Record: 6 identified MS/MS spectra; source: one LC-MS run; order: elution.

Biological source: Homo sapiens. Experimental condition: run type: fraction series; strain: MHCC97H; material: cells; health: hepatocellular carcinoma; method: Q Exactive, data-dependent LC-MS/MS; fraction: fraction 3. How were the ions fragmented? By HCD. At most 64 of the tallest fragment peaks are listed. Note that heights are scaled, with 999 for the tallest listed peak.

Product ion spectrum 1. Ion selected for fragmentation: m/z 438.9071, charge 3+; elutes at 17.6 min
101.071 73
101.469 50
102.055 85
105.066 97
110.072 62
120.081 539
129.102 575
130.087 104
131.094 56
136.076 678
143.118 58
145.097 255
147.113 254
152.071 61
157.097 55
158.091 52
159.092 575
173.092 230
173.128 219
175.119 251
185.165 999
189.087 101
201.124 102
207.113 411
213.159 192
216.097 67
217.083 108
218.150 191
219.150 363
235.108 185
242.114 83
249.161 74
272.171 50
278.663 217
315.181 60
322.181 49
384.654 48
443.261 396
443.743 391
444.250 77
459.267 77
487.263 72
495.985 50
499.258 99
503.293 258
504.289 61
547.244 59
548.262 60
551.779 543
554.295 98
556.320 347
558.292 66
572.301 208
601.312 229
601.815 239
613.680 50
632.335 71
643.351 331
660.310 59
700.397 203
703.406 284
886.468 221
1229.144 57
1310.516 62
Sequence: LVSEWKEPQAK
Match probability: 99%
Cleavages seen: 8 of 10
Labelled peaks: 101.071 imm Q | 102.055 imm E | 129.102 y1-18 | 130.087 y1-17 | 147.113 y1 | 159.092 imm W | 185.165 a2 | 201.124 y2-17 | 213.159 b2 | 218.150 y2 | 443.261 y4 | 443.743 y7(2+) | 499.258 y8-18(2+) | 551.779 y9(2+) | 554.295 y5-18 | 572.301 y5 | 601.312 y10(2+) | 601.815 y10(2+) M+1 | 700.397 y6 | 886.468 y7

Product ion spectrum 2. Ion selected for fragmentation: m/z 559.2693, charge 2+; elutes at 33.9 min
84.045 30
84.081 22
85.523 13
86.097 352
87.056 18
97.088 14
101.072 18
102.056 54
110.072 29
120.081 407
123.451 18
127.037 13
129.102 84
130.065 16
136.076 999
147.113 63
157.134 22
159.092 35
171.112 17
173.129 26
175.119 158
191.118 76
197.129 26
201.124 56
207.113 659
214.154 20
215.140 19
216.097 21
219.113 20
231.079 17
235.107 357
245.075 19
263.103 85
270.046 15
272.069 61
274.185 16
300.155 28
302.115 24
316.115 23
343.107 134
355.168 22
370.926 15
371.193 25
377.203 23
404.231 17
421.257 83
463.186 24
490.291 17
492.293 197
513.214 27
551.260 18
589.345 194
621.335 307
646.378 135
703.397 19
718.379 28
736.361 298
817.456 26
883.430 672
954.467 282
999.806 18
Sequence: YAFDEAFVR
Match probability: 99%
Cleavages seen: 8 of 8
Labelled peaks: 84.045 imm E-18 | 102.056 imm E | 120.081 imm F | 136.076 imm Y | 175.119 y1 | 191.118 internal AF-28 | 207.113 a2 | 219.113 internal AF | 235.107 b2 | 245.075 internal DE | 263.103 internal FD | 274.185 y2 | 316.115 internal DEA | 404.231 y3-17 | 421.257 y3 | 492.293 y4 | 621.335 y5 | 736.361 y6 | 883.430 y7 | 954.467 y8

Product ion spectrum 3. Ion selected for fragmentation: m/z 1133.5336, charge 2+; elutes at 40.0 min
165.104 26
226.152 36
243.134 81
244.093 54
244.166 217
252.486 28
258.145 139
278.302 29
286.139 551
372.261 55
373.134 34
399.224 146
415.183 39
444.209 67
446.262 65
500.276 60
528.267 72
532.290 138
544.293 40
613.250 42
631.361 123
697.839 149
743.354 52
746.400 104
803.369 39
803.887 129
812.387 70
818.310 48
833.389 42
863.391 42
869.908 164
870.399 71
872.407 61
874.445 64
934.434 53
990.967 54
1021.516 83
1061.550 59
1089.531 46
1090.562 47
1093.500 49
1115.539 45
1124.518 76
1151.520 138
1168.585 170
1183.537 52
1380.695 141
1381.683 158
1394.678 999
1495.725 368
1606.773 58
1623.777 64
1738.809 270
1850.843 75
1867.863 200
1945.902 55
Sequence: DGLLEN[Deamidated]QTPEFFQDVC[Carbamidomethyl]KPK
Match probability: 95%
Cleavages seen: 13 of 18
Labelled peaks: 243.134 internal LE | 244.093 internal N[Deamidated]Q | 244.166 y2 | 258.145 a3 | 286.139 b3 | 372.261 y3 | 373.134 internal EN[Deamidated]Q | 399.224 b4 | 528.267 b5 | 532.290 y4 | 631.361 y5 | 697.839 y11(2+) | 803.887 y13-17(2+) | 812.387 y13(2+) | 869.908 y14(2+) | 872.407 b8 | 874.445 y7 | 934.434 y15(2+) | 990.967 y16(2+) | 1021.516 y8 | 1168.585 y9 | 1394.678 y11 | 1495.725 y12 | 1606.773 y13-17 | 1623.777 y13 | 1738.809 y14 | 1850.843 y15-17 | 1867.863 y15

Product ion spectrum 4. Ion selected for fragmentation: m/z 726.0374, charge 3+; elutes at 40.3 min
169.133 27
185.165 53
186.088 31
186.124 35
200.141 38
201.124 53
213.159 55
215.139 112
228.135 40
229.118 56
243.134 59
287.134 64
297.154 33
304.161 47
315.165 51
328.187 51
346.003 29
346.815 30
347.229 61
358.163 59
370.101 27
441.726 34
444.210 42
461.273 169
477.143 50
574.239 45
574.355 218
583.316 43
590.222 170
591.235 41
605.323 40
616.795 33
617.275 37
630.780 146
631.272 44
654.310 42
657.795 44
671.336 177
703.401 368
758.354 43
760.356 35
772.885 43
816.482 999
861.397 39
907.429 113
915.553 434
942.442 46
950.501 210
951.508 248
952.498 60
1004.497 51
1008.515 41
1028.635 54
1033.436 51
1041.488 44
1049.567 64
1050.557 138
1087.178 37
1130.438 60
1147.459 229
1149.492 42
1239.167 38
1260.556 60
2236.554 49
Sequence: GKEENISC[Carbamidomethyl]DNLVLEINSLK via the M+1 peak
Match probability: 90%
Cleavages seen: 12 of 18
Labelled peaks: 185.165 internal LV-28 | 186.124 b2 | 200.141 internal NI-28 | 201.124 internal IS | 213.159 internal LV | 215.139 internal LE-28 | 228.135 internal NI | 243.134 internal LE | 297.154 b3-18 | 315.165 b3 | 347.229 y3 | 444.210 b4 | 461.273 y4 | 477.143 internal SC[Carbamidomethyl]DN | 574.239 b10(2+) | 574.355 y5 | 630.780 b11(2+) | 654.310 b6-17 | 671.336 b6 | 703.401 y6 | 816.482 y7 | 915.553 y8 | 1028.635 y9 | 1033.436 b9 | 1130.438 b10-17 | 1147.459 b10 | 1260.556 b11

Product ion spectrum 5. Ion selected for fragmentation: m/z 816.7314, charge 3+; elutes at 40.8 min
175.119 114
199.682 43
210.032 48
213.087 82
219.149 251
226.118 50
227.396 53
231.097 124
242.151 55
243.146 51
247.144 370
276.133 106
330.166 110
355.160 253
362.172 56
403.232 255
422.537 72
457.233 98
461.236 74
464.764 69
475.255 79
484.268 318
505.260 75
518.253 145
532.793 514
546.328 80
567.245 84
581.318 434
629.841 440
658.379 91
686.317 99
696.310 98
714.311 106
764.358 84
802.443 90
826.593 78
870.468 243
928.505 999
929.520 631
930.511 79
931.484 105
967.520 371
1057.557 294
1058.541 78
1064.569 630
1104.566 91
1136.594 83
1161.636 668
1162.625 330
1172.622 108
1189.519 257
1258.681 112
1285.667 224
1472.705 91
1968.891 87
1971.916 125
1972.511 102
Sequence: EAFQPQEPDFPPPPPDLEQLR via the M+1 peak
Match probability: 85%
Cleavages seen: 7 of 20
Labelled peaks: 175.119 y1 | 355.160 internal PQE | 475.255 y8-18(2+) | 484.268 y8(2+) | 532.793 y9(2+) | 567.245 internal PQEPD | 581.318 y10(2+) | 629.841 y11(2+) | 658.379 y5 | 714.311 internal PQEPDF | 870.468 y7 | 967.520 y8 | 1064.569 y9 | 1161.636 y10 | 1189.519 b10 | 1258.681 y11

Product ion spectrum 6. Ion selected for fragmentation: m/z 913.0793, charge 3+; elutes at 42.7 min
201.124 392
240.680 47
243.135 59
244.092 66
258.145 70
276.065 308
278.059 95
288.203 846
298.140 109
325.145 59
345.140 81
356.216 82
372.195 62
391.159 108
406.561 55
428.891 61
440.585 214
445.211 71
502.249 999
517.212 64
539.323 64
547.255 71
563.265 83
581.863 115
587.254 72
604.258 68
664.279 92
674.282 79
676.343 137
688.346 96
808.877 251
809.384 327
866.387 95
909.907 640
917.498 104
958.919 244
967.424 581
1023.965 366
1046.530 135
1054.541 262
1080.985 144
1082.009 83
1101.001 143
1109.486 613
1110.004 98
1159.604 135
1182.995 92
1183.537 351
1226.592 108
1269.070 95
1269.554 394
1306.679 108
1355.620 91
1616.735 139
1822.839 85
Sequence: SIGDFGNLDSDGGFEGDHQLLC[Carbamidomethyl]DIR
Match probability: 99%
Cleavages seen: 16 of 24
Labelled peaks: 201.124 b2 | 258.145 b3 | 276.065 internal C[Carbamidomethyl]D | 288.203 y2 | 391.159 internal GGFE | 563.265 y4 | 674.282 b7-17 | 676.343 y5 | 808.877 y14(2+) | 809.384 y14(2+) M+1 | 866.387 y15(2+) | 909.907 y16(2+) | 917.498 y7 | 958.919 y17-17(2+) | 967.424 y17(2+) | 1023.965 y18(2+) | 1054.541 y8 | 1080.985 y19(2+) | 1101.001 y20-17(2+) | 1109.486 y20(2+) | 1226.592 y10 | 1269.070 y23(2+) | 1355.620 y11 | 1616.735 y14